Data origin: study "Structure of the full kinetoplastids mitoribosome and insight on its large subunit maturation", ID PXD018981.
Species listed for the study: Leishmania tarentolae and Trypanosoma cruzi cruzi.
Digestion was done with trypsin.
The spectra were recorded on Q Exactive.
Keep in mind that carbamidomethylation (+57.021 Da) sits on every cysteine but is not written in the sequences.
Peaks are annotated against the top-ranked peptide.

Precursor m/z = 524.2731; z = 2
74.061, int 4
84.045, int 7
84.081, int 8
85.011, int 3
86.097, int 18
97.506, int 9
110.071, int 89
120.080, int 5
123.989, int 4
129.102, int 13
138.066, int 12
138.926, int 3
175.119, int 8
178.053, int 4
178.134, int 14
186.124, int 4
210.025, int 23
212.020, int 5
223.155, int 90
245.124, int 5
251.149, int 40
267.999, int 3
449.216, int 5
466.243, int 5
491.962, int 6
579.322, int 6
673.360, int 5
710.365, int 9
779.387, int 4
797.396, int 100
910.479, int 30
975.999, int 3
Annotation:
175.119,y_1
466.243,y_4
579.322,y_5
710.365,y_6
797.396,y_7
910.479,y_8
251.149,b_2
245.124,y_2-17
449.216,y_4-17
779.387,y_7-18
223.155,a_2
86.097,L/I immonium
110.071,H immonium
120.080,F immonium
Leading candidate: HISMIGFSR, 99%
Formula: C46H74N14O12S
Calculated mass: 1046.5331 Da
Precursor mass error: -1.4 ppm
Matched intensity: 76%
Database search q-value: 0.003
Precursor neutral mass: 1046.532 Da